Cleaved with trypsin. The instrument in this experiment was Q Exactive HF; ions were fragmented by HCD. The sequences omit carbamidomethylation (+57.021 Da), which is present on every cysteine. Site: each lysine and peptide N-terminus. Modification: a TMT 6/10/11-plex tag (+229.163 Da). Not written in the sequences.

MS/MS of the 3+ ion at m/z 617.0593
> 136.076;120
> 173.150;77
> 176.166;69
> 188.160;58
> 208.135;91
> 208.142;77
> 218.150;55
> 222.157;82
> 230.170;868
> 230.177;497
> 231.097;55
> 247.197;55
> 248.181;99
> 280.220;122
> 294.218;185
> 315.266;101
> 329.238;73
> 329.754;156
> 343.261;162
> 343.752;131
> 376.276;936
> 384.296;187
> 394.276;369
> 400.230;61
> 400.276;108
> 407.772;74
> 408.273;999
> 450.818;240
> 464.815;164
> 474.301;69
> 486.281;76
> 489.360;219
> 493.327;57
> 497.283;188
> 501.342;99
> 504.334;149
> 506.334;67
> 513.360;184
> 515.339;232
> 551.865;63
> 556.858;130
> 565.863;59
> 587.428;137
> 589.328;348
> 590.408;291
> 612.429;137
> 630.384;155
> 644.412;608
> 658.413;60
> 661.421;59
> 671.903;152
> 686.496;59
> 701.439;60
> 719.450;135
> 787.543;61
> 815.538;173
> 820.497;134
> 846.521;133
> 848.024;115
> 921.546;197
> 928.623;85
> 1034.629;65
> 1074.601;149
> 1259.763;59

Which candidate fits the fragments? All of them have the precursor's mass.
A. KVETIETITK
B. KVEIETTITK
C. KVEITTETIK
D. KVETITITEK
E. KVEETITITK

It's C: KVEITTETIK. Matches (b and y ions) = 13 for A, 14 for B, 19 for C, 12 for D and 11 for E.

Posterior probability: 99%
Fragment ions: 376.276 (y1); 489.360 (y2); 590.408 (y3); 719.450 (y4); 820.497 (y5); 921.546 (y6); 1034.629 (y7); 587.428 (b1); 294.218 (b1++); 686.496 (b2); 343.752 (b2++); 815.538 (b3); 408.273 (b3++); 928.623 (b4); 464.815 (b4++); 515.339 (b5++); 565.863 (b6++); 1259.763 (b7); 630.384 (b7++); 701.439 (y4-H2O); 506.334 (b5-H2O++); 556.858 (b6-H2O++); 671.903 (b8-H2O++); 787.543 (a3); 231.097 (int(TE)); 230.170 (intact tag)
Probable second peptide in the scan: VALVYGQM[+15.9949]NEPPGAR, charge 3, m/z 616.33; its peaks: 400.230 (y4); 400.276 (b2); 497.283 (y5); 513.360 (b3); 612.429 (b4)